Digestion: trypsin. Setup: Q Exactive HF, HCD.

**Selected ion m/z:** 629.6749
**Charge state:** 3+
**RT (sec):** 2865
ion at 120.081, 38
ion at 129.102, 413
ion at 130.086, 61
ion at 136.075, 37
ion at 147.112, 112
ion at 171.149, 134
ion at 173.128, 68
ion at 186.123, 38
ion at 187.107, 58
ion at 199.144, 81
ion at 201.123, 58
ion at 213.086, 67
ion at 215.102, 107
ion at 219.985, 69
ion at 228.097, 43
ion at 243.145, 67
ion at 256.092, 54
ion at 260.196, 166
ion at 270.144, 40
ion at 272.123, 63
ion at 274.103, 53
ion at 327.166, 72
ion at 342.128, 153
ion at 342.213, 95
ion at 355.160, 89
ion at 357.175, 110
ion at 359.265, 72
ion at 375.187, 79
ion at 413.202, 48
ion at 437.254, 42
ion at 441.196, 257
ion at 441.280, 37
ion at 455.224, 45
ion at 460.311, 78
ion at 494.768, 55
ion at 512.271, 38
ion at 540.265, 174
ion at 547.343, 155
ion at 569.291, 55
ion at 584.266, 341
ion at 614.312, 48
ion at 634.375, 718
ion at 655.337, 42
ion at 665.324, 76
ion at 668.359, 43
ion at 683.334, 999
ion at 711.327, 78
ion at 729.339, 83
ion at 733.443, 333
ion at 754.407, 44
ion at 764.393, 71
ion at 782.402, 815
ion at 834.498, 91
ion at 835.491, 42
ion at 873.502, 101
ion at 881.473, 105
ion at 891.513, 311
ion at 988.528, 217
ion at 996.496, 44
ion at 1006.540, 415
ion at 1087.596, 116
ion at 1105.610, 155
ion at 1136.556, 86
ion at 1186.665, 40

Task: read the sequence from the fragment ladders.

A neutral mass of 1886.003 Da follows from the precursor at m/z 629.6749 with charge 3+.

y series | from C-terminus | start H2O + H+ (19.018):
y1 147.112: +128.094 = K
y2 260.196: +113.084 = L/I
y3 359.265: +99.069 = V
y4 460.311: +101.046 = T
y5 547.343: +87.032 = S
y6 634.375: +87.032 = S
y7 733.443: +99.068 = V
y8 834.498: +101.055 = T
y9 891.513: +57.015 = G
y10 1006.540: +115.027 = D
y11 1105.610: +99.070 = V
The gap from the last y ion to the whole peptide (MH+) is 781.40, which corresponds to residues left unassigned

The b ladder begins at 1.007 (a proton) and is read from the N-terminus:
b 243.145: +242.138 = a gap, perhaps E + L/I, or K + N
b 455.224: +212.079 = a gap, perhaps D + P
b 584.266: +129.042 = E
b 683.334: +99.068 = V
b 782.402: +99.068 = V
b 881.473: +99.071 = V
b 996.496: +115.023 = D

These steps get as far as <242.138><212.079>EVVVDGTVSSTVLK, leaving the gaps open. Mass does not tell L from I, so L stands for either.

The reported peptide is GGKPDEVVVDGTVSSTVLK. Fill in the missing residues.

Gap 242.138 -> GGK (242.138)
Gap 212.079 -> PD (212.080)
Total: 1886.000 Da calculated, 1886.003 Da from the precursor.

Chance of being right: 0.99
Labelled peaks: y(1)-H2O (129.102) | y(1)-NH3 (130.086) | y(1) (147.112) | internal VV-CO (171.149) | internal TV-CO (173.128) | internal GK (186.123) | internal VS (187.107) | internal VV (199.144) | internal TV (201.123) | internal PD (213.086) | internal VD (215.102) | b(3) (243.145) | internal DGT-H2O (256.092) | y(2) (260.196) | internal VDG (272.123) | internal DGT (274.103) | internal PDE (342.128) | y(3) (359.265) | internal TVSS (375.187) | y(9)-H2O²⁺ (437.254) | internal PDEV (441.196) | b(5) (455.224) | y(4) (460.311) | y(10)-H2O²⁺ (494.768) | internal PDEVV (540.265) | y(5) (547.343) | b(6) (584.266) | y(6) (634.375) | a(7) (655.337) | b(7)-H2O (665.324) | b(7) (683.334) | y(7) (733.443) | a(8) (754.407) | b(8)-H2O (764.393) | b(8) (782.402) | y(8) (834.498) | y(9)-H2O (873.502) | b(9) (881.473) | y(9) (891.513) | y(10)-H2O (988.528) | b(10) (996.496) | y(10) (1006.540) | y(11)-H2O (1087.596) | y(11) (1105.610) | b(12)-H2O (1136.556) | y(12)-H2O (1186.665)